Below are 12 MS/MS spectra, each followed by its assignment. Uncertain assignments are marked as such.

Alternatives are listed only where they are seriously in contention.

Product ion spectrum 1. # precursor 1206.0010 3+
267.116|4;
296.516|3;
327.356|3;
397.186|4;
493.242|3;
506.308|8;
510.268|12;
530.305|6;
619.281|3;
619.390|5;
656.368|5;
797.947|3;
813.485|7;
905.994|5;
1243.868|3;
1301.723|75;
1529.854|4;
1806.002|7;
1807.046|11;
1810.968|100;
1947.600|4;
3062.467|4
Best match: ALIHALEKEGVDIVFGLPGGANLPIYDALVGANLR (60%); else anything else (40%)
What each peak is: 506.308 is b5, 510.268 is int. PGGANL, 530.305 is y5, 619.390 is b6, 813.485 is y8, 905.994 is y18(2+), 1301.723 is y12, 1806.002 is b17, 1810.968 is y18

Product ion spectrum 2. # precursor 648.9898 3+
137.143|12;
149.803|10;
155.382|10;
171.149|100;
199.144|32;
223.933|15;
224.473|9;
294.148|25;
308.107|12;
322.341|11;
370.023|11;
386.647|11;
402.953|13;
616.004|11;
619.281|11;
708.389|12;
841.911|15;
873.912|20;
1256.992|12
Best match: VVDEADRSLHDALMVM[Oxidation]K (55%); else anything else (45%)
What each peak is: 171.149 is a2, 199.144 is b2, 294.148 is y2, 708.389 is y6, 841.911 is y15-CH4SO(2+), 873.912 is y15(2+)

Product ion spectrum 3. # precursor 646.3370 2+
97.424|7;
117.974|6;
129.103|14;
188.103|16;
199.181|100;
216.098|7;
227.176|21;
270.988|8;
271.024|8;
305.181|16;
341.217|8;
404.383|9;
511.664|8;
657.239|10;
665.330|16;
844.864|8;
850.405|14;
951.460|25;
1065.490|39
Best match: LLNTGQSC[Carbamidomethyl]ISAK (90%)
Mods: carbamidomethylation on C8 | Protein match: Succinate-semialdehyde dehydrogenase (gabD, A0A060HQR8) | Taxon: Nitrososphaera viennensis
What each peak is: 129.103 is y1-H2O, 188.103 is int. NT-CO, 199.181 is a2, 216.098 is int. NT, 227.176 is b2, 305.181 is y3, 341.217 is b3, 665.330 is y6, 850.405 is y8, 951.460 is y9, 1065.490 is y10

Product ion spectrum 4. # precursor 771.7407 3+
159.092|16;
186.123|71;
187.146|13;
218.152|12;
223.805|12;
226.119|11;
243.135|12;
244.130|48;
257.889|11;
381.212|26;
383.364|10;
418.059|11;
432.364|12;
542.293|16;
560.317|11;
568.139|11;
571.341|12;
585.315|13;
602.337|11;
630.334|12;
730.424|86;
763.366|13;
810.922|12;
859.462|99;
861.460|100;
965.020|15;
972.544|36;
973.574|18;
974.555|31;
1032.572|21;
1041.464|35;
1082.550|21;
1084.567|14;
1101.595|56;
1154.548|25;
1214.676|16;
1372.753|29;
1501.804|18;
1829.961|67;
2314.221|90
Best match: LRWEYLLGKIDYASSHYAK (90%)
Mods: none | Protein match: Roadblock/LAMTOR2 domain-containing protein (NVIE_016030, A0A060HKV5) | Taxon: Nitrososphaera viennensis
What each peak is: 159.092 is imm W, 218.152 is y2, 381.212 is y3, 571.341 is b9-H2O(2+), 585.315 is b4, 763.366 is y7, 861.460 is b6, 974.555 is b7, 1041.464 is y9, 1154.548 is y10

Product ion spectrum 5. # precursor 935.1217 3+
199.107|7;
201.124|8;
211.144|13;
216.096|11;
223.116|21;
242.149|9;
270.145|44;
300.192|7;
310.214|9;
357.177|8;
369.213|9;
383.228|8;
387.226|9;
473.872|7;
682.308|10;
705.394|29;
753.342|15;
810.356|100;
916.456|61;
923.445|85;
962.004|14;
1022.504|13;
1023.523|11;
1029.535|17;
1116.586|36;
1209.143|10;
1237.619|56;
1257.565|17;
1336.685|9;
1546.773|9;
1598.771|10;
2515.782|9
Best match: LQDMEYDKYAPLVSQVIGAYDDAAK (90%)
Mods: none | Protein match: Uncharacterized protein (NVIE_012190, A0A060HQL6) | Taxon: Nitrososphaera viennensis
What each peak is: 201.124 is y2-NH3, 211.144 is int. PL, 216.096 is int. SQ, 242.149 is b2, 300.192 is int. LVS, 310.214 is int. PLV, 357.177 is b3, 682.308 is y6, 753.342 is y7, 810.356 is y8, 923.445 is y9, 1022.504 is y10, 1237.619 is y12, 1257.565 is b10, 1336.685 is y13

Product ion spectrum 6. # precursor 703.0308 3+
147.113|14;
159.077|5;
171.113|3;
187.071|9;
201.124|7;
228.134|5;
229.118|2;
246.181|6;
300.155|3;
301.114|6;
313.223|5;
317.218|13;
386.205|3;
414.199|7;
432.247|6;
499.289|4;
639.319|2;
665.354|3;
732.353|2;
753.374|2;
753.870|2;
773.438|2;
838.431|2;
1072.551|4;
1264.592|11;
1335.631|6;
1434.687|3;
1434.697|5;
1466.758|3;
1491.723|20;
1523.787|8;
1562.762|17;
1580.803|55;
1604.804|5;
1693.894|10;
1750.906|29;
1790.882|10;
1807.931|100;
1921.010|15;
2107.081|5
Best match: ADIGGIGGHTRPSDELVDAVK (99%)
Mods: none | Protein match: Fructose-1,6-bisphosphate aldolase/phosphatase (fbp, A0A060HR72) | Taxon: Nitrososphaera viennensis
What each peak is: 147.113 is y1, 159.077 is a2, 171.113 is int. IG, 187.071 is b2, 201.124 is int. DI-CO, 228.134 is int. IGG, 229.118 is int. DI, 246.181 is y2, 300.155 is b3, 317.218 is y3, 386.205 is a5, 414.199 is b5, 432.247 is y4, 665.354 is y12(2+), 732.353 is b15(2+), 773.438 is y7, 838.431 is b17(2+), 1072.551 is y10, 1466.758 is y13, 1523.787 is y14, 1580.803 is y15, 1693.894 is y16, 1750.906 is y17, 1790.882 is b18, 1807.931 is y18, 1921.010 is y19, 2107.081 is parent

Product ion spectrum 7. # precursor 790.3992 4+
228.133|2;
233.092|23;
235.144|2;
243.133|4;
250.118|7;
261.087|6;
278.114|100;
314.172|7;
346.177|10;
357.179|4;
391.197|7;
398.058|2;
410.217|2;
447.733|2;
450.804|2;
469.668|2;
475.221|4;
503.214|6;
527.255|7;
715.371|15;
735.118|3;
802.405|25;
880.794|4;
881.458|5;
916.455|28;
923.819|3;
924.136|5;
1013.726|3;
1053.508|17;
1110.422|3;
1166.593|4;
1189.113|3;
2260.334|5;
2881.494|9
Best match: YNIEYVDEDGTKKNPIILHNSPSGAVER (90%)
Mods: none | Protein match: Threonine--tRNA ligase (thrS, A0A060HL75) | Taxon: Nitrososphaera viennensis
What each peak is: 228.133 is int. NI, 243.133 is int. IE, 250.118 is a2, 261.087 is b2-NH3, 278.114 is b2, 357.179 is int. NIE, 391.197 is b3, 503.214 is b4-NH3, 527.255 is y10(2+), 715.371 is y7, 802.405 is y8, 916.455 is y9, 1053.508 is y10, 1166.593 is y11, 1189.113 is y22(2+), 2881.494 is y26

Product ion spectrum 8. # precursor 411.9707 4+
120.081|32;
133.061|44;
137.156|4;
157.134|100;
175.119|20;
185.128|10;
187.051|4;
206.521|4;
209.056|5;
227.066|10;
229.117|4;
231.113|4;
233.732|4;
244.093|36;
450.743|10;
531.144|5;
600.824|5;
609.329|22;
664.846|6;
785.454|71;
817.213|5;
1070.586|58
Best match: ALDQFGIDHGLFRR (90%)
Mods: none | Protein match: Flavin prenyltransferase UbiX (ubiX, A0A060HHC5) | Taxon: Nitrososphaera viennensis
What each peak is: 120.081 is imm F, 157.134 is a2, 175.119 is y1, 185.128 is b2, 229.117 is int. LD, 244.093 is int. DQ, 450.743 is y7(2+), 609.329 is y10(2+), 664.846 is y11-NH3(2+), 785.454 is y6, 1070.586 is y9

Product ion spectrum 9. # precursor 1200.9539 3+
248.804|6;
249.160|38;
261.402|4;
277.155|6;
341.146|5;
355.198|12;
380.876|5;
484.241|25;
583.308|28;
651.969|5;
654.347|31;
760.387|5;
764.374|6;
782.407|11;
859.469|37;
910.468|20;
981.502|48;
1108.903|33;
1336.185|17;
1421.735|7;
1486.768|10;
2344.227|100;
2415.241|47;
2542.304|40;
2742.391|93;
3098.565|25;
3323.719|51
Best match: LYPKEEVAQQAPEGVEDVLQTNIFNVMLNRR (60%); else anything else (40%)
What each peak is: 249.160 is a2, 277.155 is b2, 355.198 is int. PKE, 484.241 is int. PKEE, 583.308 is int. PKEEV, 654.347 is int. PKEEVA, 760.387 is b6, 981.502 is y16(2+), 1108.903 is y29(3+), 1336.185 is y23(2+), 2344.227 is y20, 2415.241 is y21, 2742.391 is y24

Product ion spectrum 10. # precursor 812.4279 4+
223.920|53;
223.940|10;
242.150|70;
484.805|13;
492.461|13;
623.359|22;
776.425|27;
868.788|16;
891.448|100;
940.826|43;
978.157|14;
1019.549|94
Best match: SVIQSEVDLMDRLDSLAEIIKDSNVTSLR (60%); else anything else (40%)
What each peak is: 242.150 is int. IQ, 623.359 is y11(2+), 776.425 is y7, 891.448 is y8, 1019.549 is y9

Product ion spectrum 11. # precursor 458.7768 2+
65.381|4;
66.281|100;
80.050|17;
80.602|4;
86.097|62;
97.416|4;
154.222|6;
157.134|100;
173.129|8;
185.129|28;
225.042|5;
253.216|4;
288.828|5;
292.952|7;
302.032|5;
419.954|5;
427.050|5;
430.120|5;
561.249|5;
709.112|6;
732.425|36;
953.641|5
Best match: AITVQSVAK (60%); else anything else (40%)
What each peak is: 86.097 is imm L/I, 157.134 is a2, 185.129 is b2, 732.425 is y7

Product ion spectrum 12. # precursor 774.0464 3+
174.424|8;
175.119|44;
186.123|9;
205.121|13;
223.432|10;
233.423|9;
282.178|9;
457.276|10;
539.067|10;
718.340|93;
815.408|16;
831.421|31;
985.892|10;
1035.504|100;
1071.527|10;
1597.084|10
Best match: GKTDYHIDNIQGFIADLEDR (90%)
Mods: none | Protein match: A-type ATP synthase subunit I (atpI, A0A060HN12) | Taxon: Nitrososphaera viennensis
What each peak is: 175.119 is y1, 186.123 is b2, 718.340 is y6, 815.408 is b7, 831.421 is y7, 1035.504 is y9

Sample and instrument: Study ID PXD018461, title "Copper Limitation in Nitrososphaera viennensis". The sample originates from Nitrososphaera viennensis EN76. Protein cleavage by trypsin. Instrument = Q Exactive Plus. These are deconvoluted peaks, so an ion of higher charge, the precursor included, can appear at its 1+ m/z.